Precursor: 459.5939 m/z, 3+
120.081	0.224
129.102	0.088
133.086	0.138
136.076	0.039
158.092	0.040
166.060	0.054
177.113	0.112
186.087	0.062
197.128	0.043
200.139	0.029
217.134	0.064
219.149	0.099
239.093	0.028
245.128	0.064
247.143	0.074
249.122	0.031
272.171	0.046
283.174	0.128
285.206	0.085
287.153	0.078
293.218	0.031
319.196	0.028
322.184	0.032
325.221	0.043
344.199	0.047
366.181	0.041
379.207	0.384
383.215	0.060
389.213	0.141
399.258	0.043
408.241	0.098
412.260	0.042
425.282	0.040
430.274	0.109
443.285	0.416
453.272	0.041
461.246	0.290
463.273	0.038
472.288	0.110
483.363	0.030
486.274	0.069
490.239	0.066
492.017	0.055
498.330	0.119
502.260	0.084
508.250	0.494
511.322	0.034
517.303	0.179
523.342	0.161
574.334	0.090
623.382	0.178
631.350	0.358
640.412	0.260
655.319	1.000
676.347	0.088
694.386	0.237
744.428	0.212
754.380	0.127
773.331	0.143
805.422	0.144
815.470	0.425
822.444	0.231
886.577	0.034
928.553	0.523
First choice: ANLKPVVFEGFR
Probability correct: 99%
Formula: C65H101N17O16; Bond coverage: 6 of 11; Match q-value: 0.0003; Protein: Thioredoxin reductase (CHLRE_01g054150v5, A0A2K3E888); Protein positions: 85-96; Taxon: Chlamydomonas reinhardtii; Precursor neutral mass: 1375.760 Da; Order taken from the database: A1-N2, L3-V6, F11-R12
Marked peaks: 120.081 immonium F | 158.092 a2 | 186.087 b2 | 322.184 y2 | 325.221 internal KPV | 379.207 y3 | 490.239 y4-H2O | 508.250 y4 | 623.382 b6 | 655.319 y5 | 754.380 y6

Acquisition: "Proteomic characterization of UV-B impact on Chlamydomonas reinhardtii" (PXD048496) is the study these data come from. Organism of origin: Chlamydomonas reinhardtii. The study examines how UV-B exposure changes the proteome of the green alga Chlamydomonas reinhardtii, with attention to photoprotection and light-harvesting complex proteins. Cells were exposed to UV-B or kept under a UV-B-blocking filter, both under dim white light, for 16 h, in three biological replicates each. Sample conditions: material: cells, membrane-enriched pellet; treatment: UV-B; time: 16 h; medium: High Salt Medium. For digestion, trypsin was used. The measurements were made on Q Exactive HF.